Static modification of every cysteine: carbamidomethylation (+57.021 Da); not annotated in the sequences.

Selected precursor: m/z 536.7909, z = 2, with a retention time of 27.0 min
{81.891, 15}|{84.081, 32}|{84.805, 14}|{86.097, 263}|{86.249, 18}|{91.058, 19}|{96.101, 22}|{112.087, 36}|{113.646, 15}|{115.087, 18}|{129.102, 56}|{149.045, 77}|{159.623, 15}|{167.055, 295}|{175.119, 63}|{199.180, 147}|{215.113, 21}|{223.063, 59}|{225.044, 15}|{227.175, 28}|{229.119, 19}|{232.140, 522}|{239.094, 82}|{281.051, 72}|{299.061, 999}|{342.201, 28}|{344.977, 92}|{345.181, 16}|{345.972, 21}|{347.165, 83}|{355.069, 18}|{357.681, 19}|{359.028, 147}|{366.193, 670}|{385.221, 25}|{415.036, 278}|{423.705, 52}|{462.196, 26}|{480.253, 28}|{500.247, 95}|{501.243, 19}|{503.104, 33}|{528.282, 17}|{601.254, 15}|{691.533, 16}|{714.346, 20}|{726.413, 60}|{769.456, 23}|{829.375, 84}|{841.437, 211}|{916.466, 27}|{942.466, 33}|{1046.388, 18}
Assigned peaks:
ion	m/z
immonium L/I	86.097
immonium R-NH3	112.087
y1	175.119
a2	199.180
y2-NH3	215.113
b2	227.175
int(LD)	229.119
y2	232.140
b3	342.201
y3	347.165
y6-NH3^2+	357.681
y6^2+	366.193
int(DLR)	385.221
y7^2+	423.705
y4	462.196
y8^2+	480.253
int(DLRD)	500.247
precursor-NH3^2+	528.282
y6-NH3	714.346
b6	726.413
y7-NH3	829.375
b7	841.437
y8-NH3	942.466
Shortlist:
  ILDLRDDGR (confidence 0.99)
Calculated mass: 1071.5673 Da
Intensity explained: 50%
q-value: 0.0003
Protein's organism: Aspergillus brasiliensis
Neutral mass: 1071.567 Da
Order not fixed by the main ion series: L4-R5

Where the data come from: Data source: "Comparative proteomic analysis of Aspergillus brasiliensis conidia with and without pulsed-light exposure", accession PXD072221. The sample is from Aspergillus brasiliensis CBS 101740. The proteins had been digested by trypsin. Instrument | Q Exactive HF.